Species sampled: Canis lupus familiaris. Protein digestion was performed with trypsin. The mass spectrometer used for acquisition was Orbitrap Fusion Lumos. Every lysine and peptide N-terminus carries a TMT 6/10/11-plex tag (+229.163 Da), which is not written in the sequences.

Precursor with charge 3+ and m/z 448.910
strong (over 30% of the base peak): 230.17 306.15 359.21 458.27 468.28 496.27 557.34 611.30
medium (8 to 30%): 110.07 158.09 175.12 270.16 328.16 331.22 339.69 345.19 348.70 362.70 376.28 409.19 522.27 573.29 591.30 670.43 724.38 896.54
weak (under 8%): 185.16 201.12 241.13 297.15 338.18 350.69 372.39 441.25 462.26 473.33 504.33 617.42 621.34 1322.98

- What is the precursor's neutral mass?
  Take the m/z, subtract 1.00728, multiply what remains by 3, and you get 1343.708 Da.

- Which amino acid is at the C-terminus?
  Arginine (R)

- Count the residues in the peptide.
  9 amino acid residues.

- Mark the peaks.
  y1 +R (175.12) | y3 +SM[Oxidation] (409.19) | y4 +L (522.27) | y5 +V (621.34) | b1 +E (359.21) | b2 +H (496.27) | b3 +D (611.30) | b3²⁺ (306.15) | b4 +L (724.38) | b4²⁺ (362.70) | y1-NH3 (158.09) | y3-CH4SO (345.19) | y4-CH4SO (458.27) | y5-CH4SO (557.34) | y6-CH4SO (670.43) | b3-H2O²⁺ (297.15) | a1 (331.22) | a2 (468.28) | internal LS (201.12) | immonium H (110.07) | tag ion (230.17)

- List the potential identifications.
  EHDLVLSM[Oxidation]R
Chance of being right: 0.99

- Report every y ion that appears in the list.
  y1, y3, y4 and y5.